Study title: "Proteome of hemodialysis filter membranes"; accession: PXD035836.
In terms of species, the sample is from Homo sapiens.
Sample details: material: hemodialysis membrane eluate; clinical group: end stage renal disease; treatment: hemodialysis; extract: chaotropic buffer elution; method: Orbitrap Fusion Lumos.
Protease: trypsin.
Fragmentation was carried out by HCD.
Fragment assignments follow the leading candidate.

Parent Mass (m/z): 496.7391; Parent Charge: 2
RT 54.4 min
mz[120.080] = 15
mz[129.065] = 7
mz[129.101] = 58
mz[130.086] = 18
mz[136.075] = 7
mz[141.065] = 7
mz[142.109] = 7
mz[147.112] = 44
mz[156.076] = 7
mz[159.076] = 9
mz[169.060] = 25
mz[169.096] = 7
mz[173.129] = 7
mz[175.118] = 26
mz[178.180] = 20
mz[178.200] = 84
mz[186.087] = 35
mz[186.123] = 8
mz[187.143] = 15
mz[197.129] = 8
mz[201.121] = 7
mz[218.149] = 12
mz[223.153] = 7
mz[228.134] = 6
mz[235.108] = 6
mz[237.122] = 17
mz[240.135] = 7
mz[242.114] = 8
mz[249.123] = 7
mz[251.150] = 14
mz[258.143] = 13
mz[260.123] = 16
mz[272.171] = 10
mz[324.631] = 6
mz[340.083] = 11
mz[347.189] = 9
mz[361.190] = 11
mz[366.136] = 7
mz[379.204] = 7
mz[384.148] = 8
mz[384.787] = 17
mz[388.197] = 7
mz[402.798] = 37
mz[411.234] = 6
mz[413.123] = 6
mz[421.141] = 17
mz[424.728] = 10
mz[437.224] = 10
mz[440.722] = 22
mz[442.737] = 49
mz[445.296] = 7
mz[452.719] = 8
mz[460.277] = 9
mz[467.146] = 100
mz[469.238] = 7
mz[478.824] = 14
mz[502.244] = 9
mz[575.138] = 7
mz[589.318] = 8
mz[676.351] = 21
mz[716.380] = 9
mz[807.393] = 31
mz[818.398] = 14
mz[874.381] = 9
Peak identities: 129.101 (y1-H2O), 130.086 (y1-NH3), 147.112 (y1), 169.060 (b2-NH3), 186.087 (b2), 201.121 (y2-NH3), 218.149 (y2), 347.189 (y3), 460.277 (y4), 589.318 (y5), 676.351 (y6), 807.393 (y7)
Peptide call: GQMSEIEAK
Estimated probability: 0.99
Lower-ranked matches: none
Elemental formula: C40H69N11O16S
Theoretical neutral mass: 991.4644 Da
Precursor error: -0.8 ppm
Measured neutral mass: 991.464 Da
Order not fixed by the main ion series: G1-Q2